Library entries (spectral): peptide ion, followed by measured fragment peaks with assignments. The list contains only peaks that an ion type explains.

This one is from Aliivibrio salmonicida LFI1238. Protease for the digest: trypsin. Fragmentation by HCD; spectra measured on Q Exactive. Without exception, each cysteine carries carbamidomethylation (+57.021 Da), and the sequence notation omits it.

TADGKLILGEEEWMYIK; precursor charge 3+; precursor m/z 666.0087
145.097 -> I=100 a2
147.113 -> I=30 y1
159.077 -> I=8 AD-CO internal
159.092 -> I=29 imm(W)
171.113 -> I=7 LG internal
173.092 -> I=44 b2
186.124 -> I=13 GK internal
187.071 -> I=15 AD internal
199.180 -> I=14 LI-CO internal
227.175 -> I=12 LI internal
241.082 -> I=7 EE-H2O internal
259.092 -> I=10 EE internal
260.197 -> I=22 y2
288.119 -> I=6 b3
295.111 -> I=8 MY internal
301.150 -> I=15 DGK internal
318.127 -> I=9 WM internal
414.234 -> I=34 DGKL internal
423.260 -> I=32 y3
473.236 -> I=8 b5
481.191 -> I=8 WMY internal
554.301 -> I=26 y4
568.309 -> I=11 b6-H2O
586.320 -> I=21 b6
699.403 -> I=21 b7
740.378 -> I=27 y5
812.485 -> I=8 b8
869.424 -> I=16 y6
998.465 -> I=16 y7
1184.528 -> I=32 y9
1297.615 -> I=18 y10
1410.700 -> I=8 y11
Confidence: 0.99

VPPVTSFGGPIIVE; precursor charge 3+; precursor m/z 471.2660
102.055 -> I=24 imm(E)
120.081 -> I=92 imm(F)
130.050 -> I=39 y1-H2O
148.060 -> I=100 y1
155.081 -> I=5 GP internal
169.133 -> I=19 a2
183.149 -> I=27 PI-CO internal
185.165 -> I=9 IV-CO internal
195.113 -> I=2 PP internal
197.128 -> I=21 b2
199.180 -> I=4 II-CO internal
201.123 -> I=4 VT internal
211.144 -> I=8 PI internal
212.103 -> I=8 GGP internal
213.159 -> I=7 IV internal
227.175 -> I=3 II internal
229.118 -> I=3 y2-H2O
247.128 -> I=27 y2
266.186 -> I=2 a3
268.165 -> I=4 GPI internal
294.181 -> I=16 b3
324.228 -> I=4 PII internal
325.187 -> I=7 GGPI internal
365.254 -> I=4 a4
393.249 -> I=6 b4
395.228 -> I=8 PPVT internal
476.286 -> I=3 b5-H2O
482.260 -> I=5 PPVTS internal
563.318 -> I=10 b6-H2O
581.329 -> I=6 b6
814.443 -> I=3 a9
824.429 -> I=3 b9-H2O
842.439 -> I=29 b9
1024.580 -> I=3 a11
1052.576 -> I=9 b11
Confidence: 0.99

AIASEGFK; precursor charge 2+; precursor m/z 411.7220
60.045 -> I=3 imm(S)
84.045 -> I=3 imm(E-H2O)
84.081 -> I=10 imm(K-NH3)
86.097 -> I=100 imm(L/I)
102.055 -> I=5 imm(E)
120.081 -> I=9 imm(F)
129.102 -> I=18 y1-H2O
130.086 -> I=4 y1-NH3
147.113 -> I=9 y1
157.134 -> I=73 a2
159.077 -> I=1 AS internal
185.129 -> I=17 b2
274.103 -> I=1 SEG internal
345.141 -> I=1 ASEG internal
351.202 -> I=4 y3
480.250 -> I=1 y4
567.277 -> I=2 y5
638.314 -> I=13 y6
Confidence: 0.99